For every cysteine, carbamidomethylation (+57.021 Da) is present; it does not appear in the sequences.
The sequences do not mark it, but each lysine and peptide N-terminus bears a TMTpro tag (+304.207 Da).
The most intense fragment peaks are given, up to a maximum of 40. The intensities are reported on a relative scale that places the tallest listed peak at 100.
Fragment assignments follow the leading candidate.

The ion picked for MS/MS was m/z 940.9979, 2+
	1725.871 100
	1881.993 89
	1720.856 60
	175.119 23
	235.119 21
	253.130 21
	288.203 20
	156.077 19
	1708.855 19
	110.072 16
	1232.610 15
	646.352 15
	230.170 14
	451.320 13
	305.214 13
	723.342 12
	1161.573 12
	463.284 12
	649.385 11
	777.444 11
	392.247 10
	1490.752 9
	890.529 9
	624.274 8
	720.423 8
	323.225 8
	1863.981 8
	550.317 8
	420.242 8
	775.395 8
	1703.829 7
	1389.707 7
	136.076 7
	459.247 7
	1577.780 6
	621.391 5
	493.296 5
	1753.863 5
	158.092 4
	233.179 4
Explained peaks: 175.119 y1, 288.203 y2, 646.352 y6, 775.395 y7, 1161.573 y11, 1232.610 y12, 392.247 b1, 493.296 b2, 550.317 b3, 649.385 b4, 720.423 b5, 777.444 b6, 890.529 b7, 158.092 y1-NH3, 621.391 a4, 305.214 cleaved tag
Putative IDs: {"STGVAGLSEEASAELR": "99%"}
Elemental formula: C72[13C]7H134N20[15N]2O30 | Calculated mass: 1879.9812 Da | Precursor mass error: +0.0 ppm | Bonds covered: 11 of 15 | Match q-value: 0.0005 | Protein: Sarcoplasmic reticulum histidine-rich calcium-binding protein (HRC, P23327) | Position in protein: 43-58 | Measured neutral mass: 1879.981 Da | Cleavage: one end was not made by the enzyme | Order not fixed by the main ion series: S8-E9, A11-E14

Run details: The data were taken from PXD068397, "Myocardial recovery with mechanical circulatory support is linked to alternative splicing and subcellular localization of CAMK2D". The sample was taken from Homo sapiens. Cleaved with trypsin. The peptides were measured on Q Exactive HF-X. Fragment m/z values are singly charged equivalents where a charge could be assigned, and as recorded otherwise.